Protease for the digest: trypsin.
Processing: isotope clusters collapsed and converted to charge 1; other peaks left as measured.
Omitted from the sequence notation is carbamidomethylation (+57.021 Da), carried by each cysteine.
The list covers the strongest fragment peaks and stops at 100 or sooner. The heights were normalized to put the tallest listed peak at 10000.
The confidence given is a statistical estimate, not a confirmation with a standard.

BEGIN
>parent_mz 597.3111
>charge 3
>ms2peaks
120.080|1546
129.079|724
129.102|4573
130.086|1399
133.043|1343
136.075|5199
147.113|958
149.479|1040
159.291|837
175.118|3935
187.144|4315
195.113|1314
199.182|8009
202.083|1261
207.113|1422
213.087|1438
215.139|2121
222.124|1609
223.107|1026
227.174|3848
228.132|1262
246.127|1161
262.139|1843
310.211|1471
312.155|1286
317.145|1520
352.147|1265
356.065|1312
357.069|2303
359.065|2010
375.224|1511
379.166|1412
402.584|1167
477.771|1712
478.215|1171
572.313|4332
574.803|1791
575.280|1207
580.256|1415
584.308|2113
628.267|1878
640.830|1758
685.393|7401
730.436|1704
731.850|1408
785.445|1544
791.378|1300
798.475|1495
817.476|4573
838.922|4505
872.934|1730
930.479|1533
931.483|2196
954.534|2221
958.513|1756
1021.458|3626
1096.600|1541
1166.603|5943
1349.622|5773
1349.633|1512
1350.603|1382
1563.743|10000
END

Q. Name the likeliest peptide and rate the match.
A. ILTLAEKDDWTELDK (very high)

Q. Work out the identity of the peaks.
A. 129.10 y1-H2O, 130.09 y1-NH3, 147.11 y1, 199.18 a2, 227.17 b2, 262.14 y2, 310.21 b3-H2O, 375.22 y3, 575.28 y9++, 584.31 b10-H2O++, 731.85 y12++, 791.38 y6, 838.92 y14++, 1021.46 y8, 1349.62 y11, 1563.74 y13

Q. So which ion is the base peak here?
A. m/z 1563.743 is labelled y13, which refers to the last 13 residues (TLAEKDDWTELDK), charge 1+.

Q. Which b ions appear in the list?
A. b2.

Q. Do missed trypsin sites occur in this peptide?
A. 1: after K7.

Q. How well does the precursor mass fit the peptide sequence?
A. Compared with the calculated m/z (597.3121), the error amounts to -1.7 ppm.